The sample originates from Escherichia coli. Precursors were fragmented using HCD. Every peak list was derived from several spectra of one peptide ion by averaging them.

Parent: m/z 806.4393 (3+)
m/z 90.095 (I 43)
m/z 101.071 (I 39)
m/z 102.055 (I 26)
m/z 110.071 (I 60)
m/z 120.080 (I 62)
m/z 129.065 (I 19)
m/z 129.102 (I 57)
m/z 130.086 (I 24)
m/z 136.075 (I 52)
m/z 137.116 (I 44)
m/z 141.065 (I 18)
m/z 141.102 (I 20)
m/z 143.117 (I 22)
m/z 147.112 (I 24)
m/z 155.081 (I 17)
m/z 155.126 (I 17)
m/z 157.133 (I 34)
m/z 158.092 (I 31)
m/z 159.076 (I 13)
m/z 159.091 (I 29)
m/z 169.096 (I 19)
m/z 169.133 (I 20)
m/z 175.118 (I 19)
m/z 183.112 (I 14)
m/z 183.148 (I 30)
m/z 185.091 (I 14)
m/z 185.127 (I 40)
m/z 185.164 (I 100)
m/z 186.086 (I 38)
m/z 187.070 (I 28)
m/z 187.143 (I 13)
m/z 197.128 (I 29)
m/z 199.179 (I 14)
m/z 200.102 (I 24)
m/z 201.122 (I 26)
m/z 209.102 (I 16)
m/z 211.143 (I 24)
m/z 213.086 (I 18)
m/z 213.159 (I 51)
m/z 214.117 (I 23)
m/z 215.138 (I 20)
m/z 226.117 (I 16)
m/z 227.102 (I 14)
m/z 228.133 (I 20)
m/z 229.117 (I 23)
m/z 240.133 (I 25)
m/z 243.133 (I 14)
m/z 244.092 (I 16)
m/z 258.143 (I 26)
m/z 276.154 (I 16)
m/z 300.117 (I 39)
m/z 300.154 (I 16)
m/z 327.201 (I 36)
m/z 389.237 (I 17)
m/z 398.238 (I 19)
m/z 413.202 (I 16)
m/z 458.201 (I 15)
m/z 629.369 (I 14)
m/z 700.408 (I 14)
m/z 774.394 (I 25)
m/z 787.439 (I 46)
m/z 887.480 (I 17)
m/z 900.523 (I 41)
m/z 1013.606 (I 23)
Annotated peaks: immonium Q at 101.071 | immonium E at 102.055 | immonium H at 110.071 | y1-18 at 129.102 | y1-17 at 130.086 | y1 at 147.112 | a2 at 185.164 | b2 at 213.159 | y2-18 at 258.143 | y2 at 276.154 | Q[+0.9840]LG internal at 300.154 | b3 at 327.201 | y3 at 389.237 | b4 at 398.238 | y7 at 774.394 | y8 at 887.480
Call: LVNAVQQDVHAILQ[+0.9840]LGEAQIEK
Match confidence: 40%
Competing matches: LVNAVQ[+0.9840]QDVHAILQLGEAQIEK - 25%; LVNAVQQ[+0.9840]DVHAILQLGEAQIEK - 25%
From protein: RNA polymerase-associated protein RapA (rapA, P60240)
Species: Escherichia coli